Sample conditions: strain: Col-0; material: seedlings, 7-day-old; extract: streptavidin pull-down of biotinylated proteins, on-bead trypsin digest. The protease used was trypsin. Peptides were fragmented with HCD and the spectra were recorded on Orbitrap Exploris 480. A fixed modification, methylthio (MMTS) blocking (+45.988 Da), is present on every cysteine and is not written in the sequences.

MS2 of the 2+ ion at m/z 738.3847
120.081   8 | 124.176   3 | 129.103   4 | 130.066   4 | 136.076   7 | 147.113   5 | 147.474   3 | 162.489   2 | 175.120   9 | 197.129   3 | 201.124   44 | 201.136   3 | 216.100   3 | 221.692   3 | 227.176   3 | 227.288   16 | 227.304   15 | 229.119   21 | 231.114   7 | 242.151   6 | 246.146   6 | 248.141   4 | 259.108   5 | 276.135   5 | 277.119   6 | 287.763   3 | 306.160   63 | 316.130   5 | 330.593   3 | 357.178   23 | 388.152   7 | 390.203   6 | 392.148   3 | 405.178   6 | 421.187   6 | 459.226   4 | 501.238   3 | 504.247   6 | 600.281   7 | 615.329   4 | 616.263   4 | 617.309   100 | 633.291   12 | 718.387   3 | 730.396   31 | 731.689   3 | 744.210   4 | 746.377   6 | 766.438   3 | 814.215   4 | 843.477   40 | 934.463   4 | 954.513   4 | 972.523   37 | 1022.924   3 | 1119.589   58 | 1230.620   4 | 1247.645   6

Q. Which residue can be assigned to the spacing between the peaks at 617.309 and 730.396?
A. Observed difference: 113.087. Matching residue: leucine or isoleucine (L/I). Residue mass: 113.084.

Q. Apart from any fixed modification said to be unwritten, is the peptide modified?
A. No, none to report.

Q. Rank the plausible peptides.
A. DLQFELIPVDMR [0.99]

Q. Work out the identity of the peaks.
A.
  120.081 immonium F
  175.120 y1
  197.129 internal PV
  201.124 a2
  227.176 internal LI
  229.119 b2
  242.151 internal LQ
  248.141 internal QF-CO
  259.108 internal FE-H2O
  276.135 internal QF
  277.119 internal FE
  306.160 y2
  357.178 b3
  390.203 internal FEL
  405.178 internal QFE
  421.187 y3
  504.247 b4
  600.281 y5-NH3
  616.263 b5-NH3
  617.309 y5
  633.291 b5
  730.396 y6
  746.377 b6
  843.477 y7
  954.513 y8-H2O
  972.523 y8
  1119.589 y9
  1230.620 y10-NH3
  1247.645 y10

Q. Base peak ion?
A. Ion y5 is the peak at m/z 617.309: the last 5 residues (PVDMR), charge 1+.